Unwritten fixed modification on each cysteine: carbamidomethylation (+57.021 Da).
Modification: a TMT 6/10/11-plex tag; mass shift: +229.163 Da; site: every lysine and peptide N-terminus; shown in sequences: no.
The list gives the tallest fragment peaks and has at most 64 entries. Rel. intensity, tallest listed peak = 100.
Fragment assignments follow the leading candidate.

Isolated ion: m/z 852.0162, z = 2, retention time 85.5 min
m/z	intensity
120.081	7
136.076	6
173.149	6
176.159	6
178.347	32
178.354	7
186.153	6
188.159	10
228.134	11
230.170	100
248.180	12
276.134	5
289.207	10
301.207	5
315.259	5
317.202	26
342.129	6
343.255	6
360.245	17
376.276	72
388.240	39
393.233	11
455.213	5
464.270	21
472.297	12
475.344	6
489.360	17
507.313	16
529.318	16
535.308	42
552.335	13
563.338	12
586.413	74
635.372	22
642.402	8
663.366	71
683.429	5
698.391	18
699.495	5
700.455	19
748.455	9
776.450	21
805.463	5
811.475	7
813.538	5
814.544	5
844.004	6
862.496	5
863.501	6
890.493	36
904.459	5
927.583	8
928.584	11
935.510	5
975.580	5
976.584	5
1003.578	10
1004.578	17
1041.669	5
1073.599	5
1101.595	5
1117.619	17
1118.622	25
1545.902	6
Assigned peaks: 376.276 is y1+, 489.360 is y2+, 586.413 is y3+, 700.455 is y4+, 813.538 is y5+, 927.583 is y6+, 317.202 is b1+, 388.240 is b2+, 535.308 is b3+, 663.366 is b4+, 776.450 is b5+, 890.493 is b6+, 1003.578 is b7+, 1117.619 is b8+, 683.429 is y4-NH3+, 289.207 is a1+, 360.245 is a2+, 507.313 is a3+, 635.372 is a4+, 748.455 is a5+, 862.496 is a6+, 975.580 is a7+, 228.134 is int IN, 276.134 is int FQ, 120.081 is imm. F, 230.170 is cleaved tag, 814.544 is y5+ iso1, 976.584 is a7+ iso1
Peptide matches:
1. SAFQINLNPLK - 0.99
Modifications: only the fixed ones; Formula: C73[13C]8H133N17[15N]2O20; Explained intensity: 67%; Bonds covered: 10 of 10; Species: Mus musculus; Observed mass: 1702.018 Da
Apparently also in the isolation window: AIDIYEQVGTNAM(ox)DSPLLK, charge 3, m/z 851.46; its peaks: 529.318 is b3+, 642.402 is b4+, 699.495 is y4+, 805.463 is b5+

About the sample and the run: Species listed for the study: Homo sapiens and Mus musculus. Experimental condition: material: patient-derived xenograft tumor; clinical group: ER-positive breast cancer; fraction: 05. Digestion of the proteins employed trypsin. Instrument and fragmentation method: LTQ Orbitrap, HCD.